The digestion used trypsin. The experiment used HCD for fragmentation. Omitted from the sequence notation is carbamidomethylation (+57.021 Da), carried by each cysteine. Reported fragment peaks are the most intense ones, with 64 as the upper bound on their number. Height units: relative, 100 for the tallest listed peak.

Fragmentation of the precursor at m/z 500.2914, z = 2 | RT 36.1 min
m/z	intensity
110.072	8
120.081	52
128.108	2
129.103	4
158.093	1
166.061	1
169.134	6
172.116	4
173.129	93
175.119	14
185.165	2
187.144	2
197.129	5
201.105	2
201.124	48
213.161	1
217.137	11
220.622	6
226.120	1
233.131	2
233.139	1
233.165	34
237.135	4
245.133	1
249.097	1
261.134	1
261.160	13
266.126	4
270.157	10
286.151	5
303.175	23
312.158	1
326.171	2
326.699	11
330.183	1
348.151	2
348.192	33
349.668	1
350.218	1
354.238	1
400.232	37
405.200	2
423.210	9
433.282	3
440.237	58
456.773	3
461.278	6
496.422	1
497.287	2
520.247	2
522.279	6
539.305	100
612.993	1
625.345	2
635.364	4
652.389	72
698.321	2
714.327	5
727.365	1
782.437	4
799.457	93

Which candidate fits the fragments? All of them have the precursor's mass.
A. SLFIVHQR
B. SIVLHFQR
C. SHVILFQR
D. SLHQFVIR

A (SLFIVHQR).

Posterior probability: 99%
Labelled peaks: 175.119 y1+, 303.175 y2+, 440.237 y3+, 539.305 y4+, 270.157 y4++, 652.389 y5+, 326.699 y5++, 799.457 y6+, 400.232 y6++, 456.773 y7++, 201.124 b2+, 348.192 b3+, 461.278 b4+, 158.093 y1-NH3+, 286.151 y2-NH3+, 423.210 y3-NH3+, 522.279 y4-NH3+, 635.364 y5-NH3+, 782.437 y6-NH3+, 330.183 b3-H2O+, 173.129 a2+, 433.282 a4+, 185.165 internal IV-CO, 213.161 internal IV, 233.165 internal LF-CO, 237.135 internal VH, 261.160 internal LF, 266.126 internal HQ, 350.218 internal IVH, 497.287 internal FIVH, 110.072 immonium H, 120.081 immonium F